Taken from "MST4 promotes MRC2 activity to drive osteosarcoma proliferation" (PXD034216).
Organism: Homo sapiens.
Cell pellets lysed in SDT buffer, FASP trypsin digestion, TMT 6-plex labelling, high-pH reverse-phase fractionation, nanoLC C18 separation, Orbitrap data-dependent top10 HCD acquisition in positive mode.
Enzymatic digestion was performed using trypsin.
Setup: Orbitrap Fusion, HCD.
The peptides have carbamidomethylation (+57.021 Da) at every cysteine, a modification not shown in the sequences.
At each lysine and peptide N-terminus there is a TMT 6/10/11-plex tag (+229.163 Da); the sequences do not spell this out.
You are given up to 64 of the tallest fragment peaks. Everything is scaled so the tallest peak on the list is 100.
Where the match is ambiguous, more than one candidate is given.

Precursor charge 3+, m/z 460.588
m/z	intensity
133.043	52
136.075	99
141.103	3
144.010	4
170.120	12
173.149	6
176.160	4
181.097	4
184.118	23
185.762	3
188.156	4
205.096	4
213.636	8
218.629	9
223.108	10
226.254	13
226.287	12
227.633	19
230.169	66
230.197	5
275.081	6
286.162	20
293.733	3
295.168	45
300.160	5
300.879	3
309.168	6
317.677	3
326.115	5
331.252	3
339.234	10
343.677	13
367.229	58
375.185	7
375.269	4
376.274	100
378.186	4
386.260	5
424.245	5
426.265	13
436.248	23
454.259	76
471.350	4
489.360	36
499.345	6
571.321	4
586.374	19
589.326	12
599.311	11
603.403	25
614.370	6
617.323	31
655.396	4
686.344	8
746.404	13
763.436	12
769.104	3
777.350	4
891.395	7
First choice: HSYCNLK 0.99
Mods: only the fixed ones; Elemental formula: C55[13C]8H100N14[15N]2O16S; Matched intensity: 75%; Backbone bonds with an ion: 6 of 6; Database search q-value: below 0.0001; Residues the ladder does not order: none
Assigned peaks:
y1 +K	376.274
y2 +L	489.360
y3 +N	603.403
y4 +C	763.436
b1 +H	367.229
b1++	184.118
b2 +S	454.259
b2++	227.633
b3 +Y	617.323
b3++	309.168
b4 +C	777.350
b5 +N	891.395
y2-H2O	471.350
y3-NH3	586.374
y4-NH3	746.404
b2-H2O	436.248
b2-H2O++	218.629
b3-H2O	599.311
b3-H2O++	300.160
a1	339.234
a2	426.265
a3	589.326
CN internal	275.081
Imm-C(cam)	133.043
Imm-Y	136.075
whole tag	230.169